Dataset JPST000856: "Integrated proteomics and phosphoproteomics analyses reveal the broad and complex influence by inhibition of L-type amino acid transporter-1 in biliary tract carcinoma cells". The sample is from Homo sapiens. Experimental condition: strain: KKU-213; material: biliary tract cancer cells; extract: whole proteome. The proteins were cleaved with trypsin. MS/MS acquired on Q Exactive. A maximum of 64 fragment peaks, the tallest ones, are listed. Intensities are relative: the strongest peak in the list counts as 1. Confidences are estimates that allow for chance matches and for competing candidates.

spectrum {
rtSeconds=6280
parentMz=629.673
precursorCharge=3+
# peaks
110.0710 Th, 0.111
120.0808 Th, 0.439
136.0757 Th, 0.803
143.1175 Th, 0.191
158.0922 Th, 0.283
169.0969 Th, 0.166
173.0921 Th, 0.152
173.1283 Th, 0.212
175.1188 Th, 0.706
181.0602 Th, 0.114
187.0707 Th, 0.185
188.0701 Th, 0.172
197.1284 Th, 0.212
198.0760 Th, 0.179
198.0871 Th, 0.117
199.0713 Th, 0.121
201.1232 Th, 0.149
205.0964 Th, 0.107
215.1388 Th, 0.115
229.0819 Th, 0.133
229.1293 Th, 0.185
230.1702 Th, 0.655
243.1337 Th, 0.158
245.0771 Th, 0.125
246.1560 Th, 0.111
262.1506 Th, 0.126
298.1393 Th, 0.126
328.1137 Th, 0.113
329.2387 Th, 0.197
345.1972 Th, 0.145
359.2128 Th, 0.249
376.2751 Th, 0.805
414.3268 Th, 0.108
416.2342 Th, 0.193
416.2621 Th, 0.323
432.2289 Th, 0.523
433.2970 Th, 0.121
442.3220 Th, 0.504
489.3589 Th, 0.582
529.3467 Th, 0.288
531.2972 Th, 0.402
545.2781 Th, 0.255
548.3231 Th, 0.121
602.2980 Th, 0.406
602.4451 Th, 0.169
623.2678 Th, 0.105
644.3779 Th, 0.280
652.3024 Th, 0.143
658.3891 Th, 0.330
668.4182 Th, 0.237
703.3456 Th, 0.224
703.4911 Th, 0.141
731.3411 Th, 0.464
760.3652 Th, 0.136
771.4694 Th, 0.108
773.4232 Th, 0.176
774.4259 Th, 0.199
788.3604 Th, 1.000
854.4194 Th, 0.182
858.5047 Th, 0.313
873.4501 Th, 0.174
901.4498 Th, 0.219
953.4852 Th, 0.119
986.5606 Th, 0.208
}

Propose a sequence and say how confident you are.
[TMT6plex]-EGEGEGLQSLEIGIAR
Certainty: 99%

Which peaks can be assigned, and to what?
b6 at 788.36, y1 at 175.12, intact tag at 230.17, b5 at 731.34, b4 at 602.30, y6 at 658.39, y4 at 416.26, y8 at 858.50, y5 at 529.35, y1-NH3 at 158.09, b3 at 545.28, b1 at 359.21, a5 at 703.35, b7 at 901.45, y9 at 986.56, b2 at 416.23, y2-NH3 at 229.13, a7 at 873.45, a6 at 760.37, y2 at 246.16, y7 at 771.47

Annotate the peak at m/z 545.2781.
The peak at m/z 545.2781 belongs to b3, i.e. the first 3 residues (EGE), charge 1+.